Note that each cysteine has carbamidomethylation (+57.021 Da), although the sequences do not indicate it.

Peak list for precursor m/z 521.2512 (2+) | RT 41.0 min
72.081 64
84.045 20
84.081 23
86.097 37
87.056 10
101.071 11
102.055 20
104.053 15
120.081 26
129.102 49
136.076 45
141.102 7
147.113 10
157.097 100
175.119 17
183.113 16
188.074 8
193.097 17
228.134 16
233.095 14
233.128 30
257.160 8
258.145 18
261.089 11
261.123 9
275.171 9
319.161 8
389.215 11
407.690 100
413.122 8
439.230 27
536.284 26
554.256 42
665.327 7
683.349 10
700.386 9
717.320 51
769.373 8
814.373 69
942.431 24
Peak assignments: 175.12 (y1) | 439.23 (y3) | 554.26 (y4) | 717.32 (y5) | 814.37 (y6) | 407.69 (y6 2+) | 942.43 (y8) | 157.10 (b2) | 228.13 (b3) | 129.10 (a2) | 233.13 (int PY-CO) | 261.12 (int PY) | 72.08 (immonium V) | 136.08 (immonium Y)
Ranking:
* VGAPYDTYR, 0.99
Modified residues: none
Monoisotopic mass: 1040.4927 Da
Explained intensity: 64%
Bond coverage: 7 of 8
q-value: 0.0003
Protein's organism: Segatella baroniae

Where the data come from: Source species: Segatella baroniae B14. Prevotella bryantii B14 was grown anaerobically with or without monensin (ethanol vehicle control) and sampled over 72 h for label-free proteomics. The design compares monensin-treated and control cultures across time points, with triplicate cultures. Experimental condition: strain: B14; material: cells; medium: M2-B. Protein cleavage by trypsin. Instrument: Q Exactive HF; fragmentation: HCD.